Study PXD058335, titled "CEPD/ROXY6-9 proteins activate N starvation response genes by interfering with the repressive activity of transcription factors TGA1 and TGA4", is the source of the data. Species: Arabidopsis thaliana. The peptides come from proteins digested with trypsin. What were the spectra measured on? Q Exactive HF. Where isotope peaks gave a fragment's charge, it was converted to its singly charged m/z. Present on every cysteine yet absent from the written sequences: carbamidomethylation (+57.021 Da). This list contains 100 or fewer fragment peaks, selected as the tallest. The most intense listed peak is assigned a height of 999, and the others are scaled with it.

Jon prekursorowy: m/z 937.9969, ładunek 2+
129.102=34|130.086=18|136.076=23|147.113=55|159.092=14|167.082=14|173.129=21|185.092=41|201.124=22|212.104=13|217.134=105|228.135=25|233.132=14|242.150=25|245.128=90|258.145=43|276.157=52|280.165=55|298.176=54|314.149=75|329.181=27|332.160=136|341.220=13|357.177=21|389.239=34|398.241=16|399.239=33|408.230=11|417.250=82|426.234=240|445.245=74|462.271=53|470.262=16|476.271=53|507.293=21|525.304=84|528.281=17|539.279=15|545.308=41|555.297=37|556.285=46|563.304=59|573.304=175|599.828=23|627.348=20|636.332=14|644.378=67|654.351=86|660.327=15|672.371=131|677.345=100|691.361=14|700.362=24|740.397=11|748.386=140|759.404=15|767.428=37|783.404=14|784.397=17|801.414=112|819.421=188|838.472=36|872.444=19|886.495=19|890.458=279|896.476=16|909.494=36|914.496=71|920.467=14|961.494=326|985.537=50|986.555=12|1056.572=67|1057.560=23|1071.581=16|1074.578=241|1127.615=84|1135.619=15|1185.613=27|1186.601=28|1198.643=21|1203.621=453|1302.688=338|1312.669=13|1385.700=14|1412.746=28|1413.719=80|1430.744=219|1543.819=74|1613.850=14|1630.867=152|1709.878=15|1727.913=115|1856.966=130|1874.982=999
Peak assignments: y1 at 147.113, y2 at 276.157, y3 at 389.239, y4 at 476.271, y5 at 563.304, y6 at 677.345, y7 at 748.386, y8 at 819.421, y9 at 890.458, y10 at 961.494, y11 at 1074.578, y12 at 1203.621, y13 at 1302.688, y14 at 1430.744, y15 at 1543.819, y16 at 1630.867, y17 at 1727.913, b2 at 245.128, b3 at 332.160, b4 at 445.245, b5 at 573.304, b6 at 672.371, b7 at 801.414, b8 at 914.496, b9 at 985.537, b10 at 1056.572, b11 at 1127.615, b12 at 1198.643, y1-18 at 129.102, y1-17 at 130.086, y2-18 at 258.145, y9-18 at 872.444, y11-17 at 1057.560, y12-18 at 1185.613, y12-17 at 1186.601, y14-18 at 1412.746, y14-17 at 1413.719, y16-17 at 1613.850, b3-18 at 314.149, b5-18 at 555.297, b7-18 at 783.404, a2 at 217.134, a4 at 417.250, a5 at 545.308, a6 at 644.378, p at 1874.982, internal PS-18 at 167.082, internal SL-28 at 173.129, internal PS at 185.092, internal SL at 201.124, internal QV at 228.135, internal LQ at 242.150, internal PSL-18 at 280.165, internal PSL at 298.176, internal SLQ at 329.181, internal LQV at 341.220, internal QVE at 357.177, internal PSLQ at 426.234, internal LQVE at 470.262, internal PSLQV at 525.304
Plausible peptides:
1) FPSLQVELAAAANSSLEK | high
Bonds covered: 17 of 17 | Observed mass: 1873.979 Da | Stretches of unproven order: none